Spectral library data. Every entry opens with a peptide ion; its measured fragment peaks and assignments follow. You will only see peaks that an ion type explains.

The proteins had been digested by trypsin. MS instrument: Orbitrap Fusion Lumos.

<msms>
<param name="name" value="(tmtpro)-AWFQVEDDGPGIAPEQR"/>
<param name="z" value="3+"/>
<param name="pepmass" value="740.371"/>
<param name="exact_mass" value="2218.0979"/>
<x>120.0806 212.1029 227.1021 276.1335 303.1763 305.2149 348.2568 355.1598 376.2498 432.2177 434.2332 512.2453 529.2699 534.3315 562.3288 583.2825 600.3074 709.3954 713.3920 770.4133 809.4622 837.4530 849.4541 867.4623 924.4882 936.5184 1039.5093 1154.5392 1283.5786 1284.5746 1352.6388</x>
<int>199 83 115 97 311 162 89 103 384 56 83 119 871 94 869 109 999 522 157 357 108 810 70 421 403 180 108 191 71 83 147</int>
<annotation>"imm F" "int(GPG)" "int(PE)" "int(FQ)" "y2" "tag ion" "a1" "int(PEQ)" "b1" "y3" "y8^2" "y4-NH3" "y4" "a2" "b2" "y5-NH3" "y5" "b3" "y6" "y7" "a4" "b4" "y8-H2O" "y8" "y9" "b5" "y10" "y11" "y12" "y12 M+1" "b9"</annotation>
</msms>
ID confidence: very strong, 99%

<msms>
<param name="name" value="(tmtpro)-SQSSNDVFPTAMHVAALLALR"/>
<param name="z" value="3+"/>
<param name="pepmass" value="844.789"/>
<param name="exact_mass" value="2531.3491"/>
<x>110.0713 120.0807 175.1187 230.0772 237.1347 252.1342 270.1444 305.2130 317.1090 379.2104 392.2467 404.1411 472.3237 482.3085 502.2919 520.3030 538.2427 607.3367 624.8704 633.8763 656.4448 682.3964 694.3685 727.4812 755.9274 808.4109 826.5494 853.9061 923.4379 938.9592 963.6077 994.5048 1022.5063 1094.6501 1141.5748 1165.6890 1169.5730 1266.7401 1345.7649 1346.7787 1363.7847 1438.7208 1510.8578</x>
<int>80 182 76 49 56 56 77 40 86 44 93 51 77 143 40 223 81 176 47 46 140 253 149 628 109 46 449 44 999 44 448 47 547 253 87 154 357 146 47 70 929 56 200</int>
<annotation>"imm H" "imm F" "y1" "int(ND)" "int(HV)" "int(PTA-H2O)" "int(PTA)" "tag ion" "int(SND)" "int(HVAA)" "b1" "int(SSND)" "y4" "y9^2" "b2-H2O" "b2" "int(PTAMH)" "b3" "y12-H2O^2" "y12^2" "y6" "y13^2" "b4" "y7" "y14^2" "b5" "y8" "b13^2" "b6" "b15^2" "y9" "a7" "b7" "y10" "a8" "y11" "b8" "y12" "y13-H2O" "y13-H2O M+1" "y13" "b11" "y14"</annotation>
</msms>
ID confidence: very strong, 99%

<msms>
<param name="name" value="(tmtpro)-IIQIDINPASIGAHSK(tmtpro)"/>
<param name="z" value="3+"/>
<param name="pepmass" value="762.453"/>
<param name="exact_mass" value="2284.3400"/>
<x>110.0709 169.0966 201.1228 209.1028 212.1025 228.1337 229.1174 238.1176 242.1494 256.1288 305.2131 329.2027 338.2081 343.1604 357.1761 390.3023 402.2372 418.2974 451.3189 458.7789 470.2593 502.2947 531.3809 538.3507 577.3344 586.3395 643.3655 659.4394 675.4091 746.4465 756.7810 772.5224 803.4674 887.5494 916.5505 972.6387 985.5714 1000.6336 1003.5827 1074.6177 1114.6763 1153.6624 1171.6716 1282.7678 1285.7179 1286.7183 1351.7955 1352.7896 1513.8270 1610.9459</x>
<int>129 60 36 36 52 60 104 135 67 104 143 99 299 63 79 132 229 529 359 126 58 120 468 804 60 323 57 630 507 155 91 268 635 999 147 33 51 355 255 85 628 27 303 39 66 85 34 44 36 29</int>
<annotation>"imm H" "int(PA)" "int(SI)" "int(AH)" "int(NP)" "int(IN)" "int(ID)" "int(PAS-H2O)" "int(IQ)" "int(PAS)" "tag ion" "y3-H2O^2" "y3^2" "int(DIN)" "int(QID)" "a1" "y5^2" "b1" "y1" "y6^2" "int(IQID)" "y7^2" "b2" "y2" "y9-H2O^2" "y9^2" "y10^2" "b3" "y3" "y4" "precursor-NH3^3" "b4" "y5" "b5" "y6" "a6" "y7-H2O" "b6" "y7" "y8" "b7" "y9-H2O" "y9" "b9" "y10" "y10 M+1" "b10-H2O" "b10-H2O M+1" "y12" "b13"</annotation>
</msms>
ID confidence: very strong, 99%

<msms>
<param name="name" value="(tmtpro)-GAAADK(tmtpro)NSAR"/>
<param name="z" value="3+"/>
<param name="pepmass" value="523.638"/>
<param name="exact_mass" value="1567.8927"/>
<x>175.1188 305.2137 333.1885 430.2041 433.2733 440.2694 504.3104 561.8408 575.3444 604.3418 618.8601 662.3804 690.3727</x>
<int>464 165 132 222 138 999 261 293 172 133 180 236 634</int>
<annotation>"y1" "tag ion" "y3" "y4-NH3" "b2" "y5^2" "b3" "b6^2" "b4" "y9^2" "b7^2" "b8^2" "b5"</annotation>
</msms>
ID confidence: very strong, 99%

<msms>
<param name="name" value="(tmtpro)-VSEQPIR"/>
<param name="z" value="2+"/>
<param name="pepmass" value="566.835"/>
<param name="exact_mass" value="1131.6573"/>
<x>175.1188 271.1762 305.2146 345.1402 368.2288 376.2881 385.2557 404.2825 491.3156 495.3004 496.2864 513.3135 602.3486 620.3576 642.3562 712.3644 720.4187 729.3902 748.4155 845.4669</x>
<int>506 97 213 58 620 141 257 444 176 168 177 645 55 577 79 39 151 321 999 60</int>
<annotation>"y1" "y2-NH3" "tag ion" "int(SEQ)" "y3-NH3" "a1" "y3" "b1" "b2" "y4-H2O" "y4-NH3" "y4" "b3-H2O" "b3" "y5" "y6-NH3" "a4" "y6" "b4" "b5"</annotation>
</msms>
ID confidence: very strong, 99%

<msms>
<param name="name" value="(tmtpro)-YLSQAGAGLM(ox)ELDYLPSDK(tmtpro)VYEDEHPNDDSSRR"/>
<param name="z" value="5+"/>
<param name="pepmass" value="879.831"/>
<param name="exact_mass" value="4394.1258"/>
<x>175.1185 390.1681 468.2763 473.7199 505.2837 542.2483 581.3599 597.7663 606.7692 620.3104 650.3821 668.3934 717.6834 796.4522 817.3876 817.7203 909.4363 924.5068 985.4733 995.5477 1028.4879 1052.5676 1077.5046 1134.2029 1165.6594 1225.5714</x>
<int>113 110 365 92 160 194 457 114 453 160 188 192 157 341 564 999 371 241 223 240 177 291 152 85 163 232</int>
<annotation>"y1" "int(LM(ox)E)" "b1" "y8^2" "y4" "y9^2" "b2" "y10-H2O^2" "y10^2" "y5" "b3-H2O" "b3" "y15^3" "b4" "y18^3" "y18^3 M+1" "y20^3" "b6" "y22^3" "b7" "y23^3" "b8" "y24^3" "y26^3" "b9" "y18^2"</annotation>
</msms>
ID confidence: very strong, 99%